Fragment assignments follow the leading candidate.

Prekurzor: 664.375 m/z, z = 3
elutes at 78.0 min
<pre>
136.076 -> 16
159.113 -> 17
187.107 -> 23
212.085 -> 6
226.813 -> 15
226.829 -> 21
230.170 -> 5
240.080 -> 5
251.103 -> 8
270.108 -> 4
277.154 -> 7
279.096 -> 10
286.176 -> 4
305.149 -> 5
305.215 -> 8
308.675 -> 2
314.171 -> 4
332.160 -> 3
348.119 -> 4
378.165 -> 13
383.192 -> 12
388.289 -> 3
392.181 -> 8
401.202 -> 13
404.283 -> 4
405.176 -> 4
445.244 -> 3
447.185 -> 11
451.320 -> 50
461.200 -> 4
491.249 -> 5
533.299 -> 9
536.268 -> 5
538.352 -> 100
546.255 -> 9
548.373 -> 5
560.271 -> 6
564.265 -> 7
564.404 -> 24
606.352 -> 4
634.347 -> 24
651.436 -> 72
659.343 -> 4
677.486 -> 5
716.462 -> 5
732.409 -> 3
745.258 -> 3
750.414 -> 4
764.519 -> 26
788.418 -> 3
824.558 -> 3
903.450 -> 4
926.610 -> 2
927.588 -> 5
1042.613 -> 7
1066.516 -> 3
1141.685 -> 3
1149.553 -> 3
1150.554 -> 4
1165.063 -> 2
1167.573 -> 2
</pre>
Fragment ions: y1 +K(+304.21) at 451.32 | y2 +L at 564.40 | y3 +I at 677.49 | y4 +F at 824.56 | b2 +(+304.21)-NN at 533.30 | b3 +T at 634.35 | b5 +PG at 788.42 | b6 +N(+0.98) at 903.45 | b7 +Y at 1066.52 | b8 +T at 1167.57 | b8-H2O at 1149.55 | a3 at 606.35 | internal PGN(+0.98) at 270.11 | immonium Y at 136.08 | tag ion at 305.22 | b8-H2O isotope at 1150.55
Sequence: (+304.21)-NNTPGN(+0.98)YTFILK(+304.21)
Assignment confidence: secure
Cleavages seen: 9 of 11 | Precursor neutral mass: 1990.103 Da

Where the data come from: The protease here was trypsin. Run on Orbitrap Fusion Lumos.